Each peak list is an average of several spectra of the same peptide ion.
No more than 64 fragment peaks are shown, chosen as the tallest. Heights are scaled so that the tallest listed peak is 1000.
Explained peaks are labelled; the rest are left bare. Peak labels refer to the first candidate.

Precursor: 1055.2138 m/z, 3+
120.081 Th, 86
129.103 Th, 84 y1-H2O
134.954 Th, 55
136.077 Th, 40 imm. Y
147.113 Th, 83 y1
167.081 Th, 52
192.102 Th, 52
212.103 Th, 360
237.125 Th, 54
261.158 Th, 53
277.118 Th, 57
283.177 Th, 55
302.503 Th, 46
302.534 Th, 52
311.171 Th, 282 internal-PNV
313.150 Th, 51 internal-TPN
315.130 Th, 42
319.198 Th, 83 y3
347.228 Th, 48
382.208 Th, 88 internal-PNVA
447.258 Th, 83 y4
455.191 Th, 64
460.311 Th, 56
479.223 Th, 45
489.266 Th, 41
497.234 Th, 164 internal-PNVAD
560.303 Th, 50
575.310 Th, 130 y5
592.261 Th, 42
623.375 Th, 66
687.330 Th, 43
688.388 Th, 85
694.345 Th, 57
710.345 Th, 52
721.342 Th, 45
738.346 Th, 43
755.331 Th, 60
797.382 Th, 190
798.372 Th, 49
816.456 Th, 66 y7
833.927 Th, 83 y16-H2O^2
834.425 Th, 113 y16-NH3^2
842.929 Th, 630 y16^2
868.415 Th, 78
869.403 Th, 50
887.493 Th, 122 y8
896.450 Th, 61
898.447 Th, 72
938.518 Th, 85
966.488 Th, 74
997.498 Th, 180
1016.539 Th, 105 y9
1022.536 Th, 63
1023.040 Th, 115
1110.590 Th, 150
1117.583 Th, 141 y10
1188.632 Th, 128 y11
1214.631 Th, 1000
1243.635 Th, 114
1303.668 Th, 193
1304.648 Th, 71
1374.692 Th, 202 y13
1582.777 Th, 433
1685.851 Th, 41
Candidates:
1) DLGYGLLLK[+86.0004]RYTPNVADATEAQIQQATK - 90%
Elemental formula: C139H223N37O47 | Calculated mass: 3162.6197 Da | Protein: Cytochrome bd-I ubiquinol oxidase subunit 1 (cydA, P0ABJ9) | Position in protein: 350-377 | Order not shown by the fragments: D1-T12, P13-V15, A16-D17, Q22-I23, A26-T27

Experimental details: The sample is from Escherichia coli. Method used for fragmentation: HCD.